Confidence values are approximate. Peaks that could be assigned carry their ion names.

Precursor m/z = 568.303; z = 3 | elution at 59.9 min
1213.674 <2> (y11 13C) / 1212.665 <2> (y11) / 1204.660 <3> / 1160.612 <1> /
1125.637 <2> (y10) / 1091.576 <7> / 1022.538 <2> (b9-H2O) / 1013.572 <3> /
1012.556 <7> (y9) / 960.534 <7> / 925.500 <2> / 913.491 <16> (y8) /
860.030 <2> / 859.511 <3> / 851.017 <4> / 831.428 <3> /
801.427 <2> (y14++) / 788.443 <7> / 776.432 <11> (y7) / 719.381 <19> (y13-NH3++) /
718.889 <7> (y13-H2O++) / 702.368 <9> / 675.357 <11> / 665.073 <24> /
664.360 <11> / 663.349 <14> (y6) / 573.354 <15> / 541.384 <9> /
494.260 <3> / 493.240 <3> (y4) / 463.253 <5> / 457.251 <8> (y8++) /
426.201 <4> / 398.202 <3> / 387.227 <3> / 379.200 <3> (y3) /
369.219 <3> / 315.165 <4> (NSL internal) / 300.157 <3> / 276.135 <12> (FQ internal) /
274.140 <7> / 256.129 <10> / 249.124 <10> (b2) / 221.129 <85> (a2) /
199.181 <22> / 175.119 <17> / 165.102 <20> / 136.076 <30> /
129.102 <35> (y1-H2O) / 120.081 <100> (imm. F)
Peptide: TFQNSLVHLGLNTMK - almost certain
Formula: C75H123N21O22S; Calculated monoisotopic mass: 1701.8872 Da; Explained intensity: 58%; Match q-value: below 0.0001; Organism: Mus musculus; Order taken from the database: Q3-N4, G10-L11, T13-K15

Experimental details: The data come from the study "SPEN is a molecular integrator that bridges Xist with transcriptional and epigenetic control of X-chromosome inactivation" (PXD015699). The sample comes from Mus musculus. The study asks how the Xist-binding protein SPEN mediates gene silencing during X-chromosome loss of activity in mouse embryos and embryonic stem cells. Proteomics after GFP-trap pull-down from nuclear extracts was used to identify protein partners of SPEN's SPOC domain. Cleavage enzyme: trypsin. MS/MS on Q Exactive HF-X, fragmentation by HCD.